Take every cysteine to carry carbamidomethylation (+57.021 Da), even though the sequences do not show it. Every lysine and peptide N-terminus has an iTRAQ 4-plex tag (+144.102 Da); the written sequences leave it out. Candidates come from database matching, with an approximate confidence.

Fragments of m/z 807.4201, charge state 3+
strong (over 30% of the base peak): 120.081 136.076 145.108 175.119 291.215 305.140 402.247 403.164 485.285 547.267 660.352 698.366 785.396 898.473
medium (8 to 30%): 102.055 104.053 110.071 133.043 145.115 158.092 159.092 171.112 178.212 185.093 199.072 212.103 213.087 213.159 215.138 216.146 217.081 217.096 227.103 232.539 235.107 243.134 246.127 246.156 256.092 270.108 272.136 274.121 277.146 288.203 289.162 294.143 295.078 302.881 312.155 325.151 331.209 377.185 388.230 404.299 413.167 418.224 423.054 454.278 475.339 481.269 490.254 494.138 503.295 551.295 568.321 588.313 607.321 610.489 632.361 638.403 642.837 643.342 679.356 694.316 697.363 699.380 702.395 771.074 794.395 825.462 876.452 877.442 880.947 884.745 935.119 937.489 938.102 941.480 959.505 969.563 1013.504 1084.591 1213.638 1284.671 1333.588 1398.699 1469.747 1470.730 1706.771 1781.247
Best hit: CLELFSELAEDKENYK
Confidence in the match: 99%
Modified residues: only the fixed ones | Monoisotopic mass: 2419.2306 Da | Precursor error: +3.2 ppm | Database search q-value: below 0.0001 | Protein match: Heat shock protein HSP 90-beta (Hsp90ab1, P11499) | Location: 412-427 | Order not fixed by the main ion series: F5-E7
Peak annotations: 102.055: immonium E, 120.081: immonium F, 133.043: immonium C(cam), 136.076: immonium Y, 145.108: intact tag, 277.146: a1, 291.215: y1, 305.140: b1, 418.224: b2, 454.278: y2, 485.285: y5^2, 547.267: b3, 551.295: y3-NH3, 568.321: y3, 588.313: int AEDK, 607.321: y7^2, 642.837: y8^2, 660.352: b4, 679.356: y4-H2O, 697.363: y4, 699.380: y9^2, 880.947: y12^2, 937.489: y13^2, 969.563: y5, 1084.591: y6, 1213.638: y7, 1284.671: y8

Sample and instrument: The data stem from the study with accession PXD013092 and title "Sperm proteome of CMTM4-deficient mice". The sample was obtained from Mus musculus. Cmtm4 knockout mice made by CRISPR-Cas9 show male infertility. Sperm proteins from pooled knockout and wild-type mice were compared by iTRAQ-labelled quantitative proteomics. The sample: material: sperm; itraq mix: Cmtm4 knockout and wild type. Proteins were proteolysed with trypsin. Spectra from Q Exactive.